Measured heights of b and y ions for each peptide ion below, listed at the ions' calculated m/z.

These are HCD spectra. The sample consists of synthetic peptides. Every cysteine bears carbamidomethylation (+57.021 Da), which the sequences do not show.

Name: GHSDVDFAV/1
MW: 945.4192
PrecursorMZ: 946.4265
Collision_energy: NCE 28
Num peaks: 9
189.123 3 y2
195.088 51 b2
282.120 26 b3
397.147 58 b4
496.215 70 b5
611.242 95 b6
758.310 97 b7
829.348 100 b8
889.405 6 y8

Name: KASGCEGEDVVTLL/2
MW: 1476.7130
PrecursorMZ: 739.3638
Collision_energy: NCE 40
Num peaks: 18
132.102 5 y1
200.139 6 b2
245.186 25 y2
287.171 5 b3
344.193 2 b4
345.647 2 b7²⁺
346.234 2 y3
410.169 2 b8²⁺
467.682 9 b9²⁺
504.223 9 b5
617.274 3 b12²⁺
633.266 16 b6
690.288 8 b7
819.330 16 b8
934.357 100 b9
1033.426 42 b10
1132.494 6 b11
1233.542 2 b12

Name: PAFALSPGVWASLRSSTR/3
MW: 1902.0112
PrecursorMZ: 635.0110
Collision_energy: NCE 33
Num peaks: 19
169.097 60 b2
175.119 18 y1
316.166 33 b3
360.212 1 y6²⁺
387.203 32 b4
439.246 2 y8²⁺
450.231 5 y4
500.287 6 b5
532.286 5 y9²⁺
587.319 4 b6
610.331 4 y11²⁺
658.857 89 y12²⁺
684.372 1 b7
702.373 100 y13²⁺
758.915 74 y14²⁺
794.434 71 y15²⁺
867.968 89 y16²⁺
903.487 45 y17²⁺
1063.564 2 y9

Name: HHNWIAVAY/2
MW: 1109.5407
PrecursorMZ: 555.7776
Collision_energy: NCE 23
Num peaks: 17
182.081 32 y1
253.118 62 y2
275.125 4 b2
288.127 1 b4²⁺
344.669 7 b5²⁺
352.187 7 y3
380.188 63 b6²⁺
389.168 2 b3
423.224 3 y4
429.722 100 b7²⁺
465.241 67 b8²⁺
536.308 1 y5
575.247 6 b4
688.331 18 b5
759.369 55 b6
858.437 71 b7
929.474 27 b8

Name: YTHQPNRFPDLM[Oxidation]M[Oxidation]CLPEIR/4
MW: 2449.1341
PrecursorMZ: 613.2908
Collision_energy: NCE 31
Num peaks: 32
175.119 7 y1
257.653 9 y4²⁺
265.118 2 b2
288.203 19 y2
402.177 5 b3
417.246 3 y3
419.532 1 b10³⁺
449.220 1 b7²⁺
457.226 3 b11³⁺
467.728 2 y7²⁺
506.238 11 b12³⁺
514.298 100 y4
522.754 4 b8²⁺
530.236 10 b4
555.250 5 b13³⁺
571.281 2 b9²⁺
597.788 3 y9²⁺
608.594 1 b14³⁺
627.289 1 b5
627.382 10 y5
628.794 17 b10²⁺
640.976 1 y15³⁺
685.336 29 b11²⁺
758.854 31 b12²⁺
759.348 23 b18³⁺
787.413 9 y6
832.371 8 b13²⁺
855.412 1 y13²⁺
912.387 4 b14²⁺
934.448 4 y7
1044.501 2 b8
1256.581 1 b10

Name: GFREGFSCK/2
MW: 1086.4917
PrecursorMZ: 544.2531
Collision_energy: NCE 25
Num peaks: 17
147.113 89 y1
205.097 15 b2
307.143 61 y2
361.198 16 b3
391.185 9 b7²⁺
394.175 45 y3
442.208 13 y7²⁺
471.200 10 b8²⁺
490.241 21 b4
541.244 13 y4
547.262 7 b5
598.265 23 y5
694.331 50 b6
727.308 23 y6
781.363 77 b7
883.409 15 y7
941.393 100 b8

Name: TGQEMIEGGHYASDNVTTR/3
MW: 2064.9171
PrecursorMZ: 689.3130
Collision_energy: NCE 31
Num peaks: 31
159.076 42 b2
175.119 16 y1
276.167 6 y2
287.135 41 b3
377.214 20 y3
416.178 25 b4
476.283 7 y4
547.218 8 b5
582.276 33 y10²⁺
590.326 43 y5
610.786 8 y11²⁺
639.297 75 y12²⁺
660.302 5 b6
703.818 97 y13²⁺
705.353 17 y6
760.360 99 y14²⁺
789.345 3 b7
792.385 61 y7
825.881 96 y15²⁺
863.422 100 y8
890.402 86 y16²⁺
946.410 16 b18²⁺
954.431 8 y17²⁺
982.942 20 y18²⁺
1026.485 82 y9
1040.447 1 b10
1163.544 12 y10
1220.565 7 y11
1277.587 23 y12
1406.630 17 y13
1519.714 3 y14